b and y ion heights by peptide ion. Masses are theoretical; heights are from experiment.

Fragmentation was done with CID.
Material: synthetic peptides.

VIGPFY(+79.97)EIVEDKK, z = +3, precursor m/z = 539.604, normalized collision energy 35
mz 702.826 | rel 100 | label y11++
mz 759.368 | rel 6 | label y12++
mz 213.160 | rel 4 | label b2
mz 674.315 | rel 4 | label y10++
mz 275.208 | rel 2 | label y2
mz 886.375 | rel 1 | label b7

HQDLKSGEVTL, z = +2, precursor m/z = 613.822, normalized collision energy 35
mz 548.275 | rel 100 | label b10++
mz 961.520 | rel 59 | label y9
mz 497.751 | rel 57 | label b9++
mz 494.236 | rel 32 | label b4
mz 605.314 | rel 31 | label y6
mz 994.495 | rel 26 | label b9
mz 846.493 | rel 25 | label y8
mz 266.125 | rel 22 | label b2
mz 1089.579 | rel 22 | label y10
mz 381.152 | rel 20 | label b3
mz 233.150 | rel 14 | label y2
mz 622.331 | rel 14 | label b5
mz 895.427 | rel 14 | label b8
mz 448.217 | rel 10 | label b8++
mz 733.409 | rel 10 | label y7
mz 481.264 | rel 9 | label y9++
mz 545.293 | rel 7 | label y10++
mz 766.384 | rel 5 | label b7
mz 355.185 | rel 3 | label b6++
mz 383.696 | rel 3 | label b7++
mz 332.218 | rel 2 | label y3
mz 461.261 | rel 2 | label y4
mz 709.363 | rel 2 | label b6
mz 311.669 | rel 1 | label b5++
mz 1095.543 | rel 1 | label b10

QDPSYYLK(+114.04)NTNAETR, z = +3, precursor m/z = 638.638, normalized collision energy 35
mz 835.910 | rel 100 | label y13++
mz 662.336 | rel 34 | label y10++
mz 580.805 | rel 30 | label y9++
mz 590.289 | rel 23 | label y5
mz 524.263 | rel 21 | label y8++
mz 805.380 | rel 20 | label y7
mz 476.246 | rel 13 | label y4
mz 276.167 | rel 11 | label y2
mz 691.337 | rel 11 | label y6
mz 591.241 | rel 10 | label b5
mz 244.093 | rel 9 | label b2
mz 405.209 | rel 7 | label y3
mz 819.873 | rel 6 | label b13++
mz 867.388 | rel 6 | label b7
mz 787.384 | rel 5 | label y12++
mz 555.267 | rel 4 | label b8++
mz 743.868 | rel 4 | label y11++
mz 754.304 | rel 4 | label b6
mz 403.194 | rel 3 | label y7++
mz 893.424 | rel 3 | label y14++
mz 346.172 | rel 2 | label y6++
mz 755.352 | rel 2 | label b12++
mz 1047.518 | rel 2 | label y8
mz 612.288 | rel 1 | label b9++

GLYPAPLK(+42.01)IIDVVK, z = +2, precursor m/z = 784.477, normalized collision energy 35
mz 617.892 | rel 100 | label y11++
mz 699.424 | rel 36 | label y12++
mz 1234.777 | rel 20 | label y11
mz 1066.687 | rel 13 | label y9
mz 533.847 | rel 7 | label y9++
mz 755.966 | rel 5 | label y13++
mz 334.176 | rel 3 | label b3
mz 502.266 | rel 3 | label b5
mz 460.277 | rel 2 | label y4
mz 712.403 | rel 2 | label b7
mz 1108.677 | rel 2 | label b10
mz 1137.724 | rel 2 | label y10
mz 1421.840 | rel 2 | label b13
mz 573.361 | rel 1 | label y5
mz 686.445 | rel 1 | label y6
mz 856.550 | rel 1 | label y7
mz 882.508 | rel 1 | label b8
mz 1322.772 | rel 1 | label b12

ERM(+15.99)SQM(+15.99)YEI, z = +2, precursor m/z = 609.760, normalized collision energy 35
mz 544.213 | rel 100 | label b8++
mz 958.376 | rel 13 | label b7
mz 479.691 | rel 11 | label b7++
mz 795.312 | rel 11 | label b6
mz 648.277 | rel 8 | label b5
mz 424.208 | rel 7 | label y3
mz 571.243 | rel 7 | label y4
mz 261.145 | rel 5 | label y2
mz 1087.418 | rel 4 | label b8
mz 520.218 | rel 3 | label b4
mz 545.239 | rel 3 | label y8++
mz 286.151 | rel 1 | label b2
mz 433.186 | rel 1 | label b3
mz 933.369 | rel 1 | label y7